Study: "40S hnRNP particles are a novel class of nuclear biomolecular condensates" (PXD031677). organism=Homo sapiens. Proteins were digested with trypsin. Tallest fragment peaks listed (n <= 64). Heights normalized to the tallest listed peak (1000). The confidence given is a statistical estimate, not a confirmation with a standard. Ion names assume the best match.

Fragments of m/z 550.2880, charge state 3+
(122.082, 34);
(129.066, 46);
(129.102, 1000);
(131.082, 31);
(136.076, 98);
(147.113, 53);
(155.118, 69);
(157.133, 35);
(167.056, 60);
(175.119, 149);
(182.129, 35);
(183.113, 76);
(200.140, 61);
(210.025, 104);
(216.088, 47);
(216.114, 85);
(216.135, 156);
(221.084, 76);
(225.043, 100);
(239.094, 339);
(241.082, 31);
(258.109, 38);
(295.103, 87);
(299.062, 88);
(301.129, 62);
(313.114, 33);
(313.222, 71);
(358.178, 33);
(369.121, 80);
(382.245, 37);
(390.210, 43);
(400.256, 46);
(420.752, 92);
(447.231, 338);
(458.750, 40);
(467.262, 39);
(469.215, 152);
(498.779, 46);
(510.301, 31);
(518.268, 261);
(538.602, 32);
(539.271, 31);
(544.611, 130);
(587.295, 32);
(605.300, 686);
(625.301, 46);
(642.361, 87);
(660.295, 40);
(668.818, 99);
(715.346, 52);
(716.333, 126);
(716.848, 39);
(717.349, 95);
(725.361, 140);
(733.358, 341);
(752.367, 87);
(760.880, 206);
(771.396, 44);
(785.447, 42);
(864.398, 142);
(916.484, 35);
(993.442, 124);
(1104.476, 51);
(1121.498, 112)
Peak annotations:
mz,ion
175.119,y1
390.210,y3
447.231,y4
518.268,y5
605.300,y6
733.358,y7
864.398,y8
993.442,y9
1121.498,y10
625.301,y11++
668.818,y12++
725.361,y13++
760.880,y14++
200.140,b2
313.222,b3
400.256,b4
785.447,b7
916.484,b8
458.750,b8++
587.295,y6-H2O
715.346,y7-H2O
716.333,y7-NH3
358.178,y7-H2O++
1104.476,y10-NH3
716.848,y13-NH3++
752.367,y14-NH3++
182.129,b2-H2O
183.113,b2-NH3
382.245,b4-H2O
544.611,parent-NH3+++
129.066,int(AG)
216.135,int(SK)
258.109,int(QE)
Suggested sequence: KALSKQEMQSAGSQR (very high)
Chemical formula: C66H117N23O24S
Theoretical neutral mass: 1647.8363 Da
Error: +3.6 ppm
Explained intensity: 55%
Backbone bonds with an ion: 13 of 14
Protein match: Heterogeneous nuclear ribonucleoprotein A3 (HNRNPA3, P51991)
Location: 200-214
Protein's organism: Homo sapiens
Precursor neutral mass: 1647.842 Da